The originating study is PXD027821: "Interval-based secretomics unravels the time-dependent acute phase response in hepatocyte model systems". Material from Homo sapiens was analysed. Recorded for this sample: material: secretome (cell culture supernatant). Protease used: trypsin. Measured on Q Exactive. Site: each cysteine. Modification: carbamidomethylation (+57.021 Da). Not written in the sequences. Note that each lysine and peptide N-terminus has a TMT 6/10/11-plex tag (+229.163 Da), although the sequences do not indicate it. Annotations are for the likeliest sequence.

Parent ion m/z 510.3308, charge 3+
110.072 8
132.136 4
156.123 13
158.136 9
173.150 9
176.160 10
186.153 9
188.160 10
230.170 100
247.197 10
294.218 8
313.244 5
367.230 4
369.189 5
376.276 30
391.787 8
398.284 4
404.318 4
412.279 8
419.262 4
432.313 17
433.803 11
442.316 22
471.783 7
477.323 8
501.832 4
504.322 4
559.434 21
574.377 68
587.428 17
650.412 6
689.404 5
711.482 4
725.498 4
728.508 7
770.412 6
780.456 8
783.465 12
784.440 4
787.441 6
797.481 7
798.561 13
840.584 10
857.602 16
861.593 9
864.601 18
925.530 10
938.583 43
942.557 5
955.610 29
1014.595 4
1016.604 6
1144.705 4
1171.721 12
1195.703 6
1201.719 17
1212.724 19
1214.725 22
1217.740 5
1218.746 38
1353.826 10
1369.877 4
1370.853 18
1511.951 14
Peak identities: 376.276 y1 | 477.323 y2 | 574.377 y3 | 689.404 y4 | 942.557 y6 | 471.783 y6++ | 587.428 b1 | 294.218 b1++ | 840.584 b3 | 955.610 b4 | 925.530 y6-NH3 | 412.279 b3-NH3++ | 938.583 b4-NH3 | 559.434 a1 | 369.189 int(PRD) | 230.170 cleaved tag
Sequences that fit:
* KPRDPTK - 0.99
Mods: only the fixed ones; Precursor error: +0.0 ppm; Matched intensity: 45%; Bonds covered: 5 of 6; Source protein: Fermitin family homolog 2 (FERMT2, Q96AC1); Position in protein: 143-149; Organism: Homo sapiens; Neutral mass: 1527.971 Da; Order not shown by the fragments: P2-R3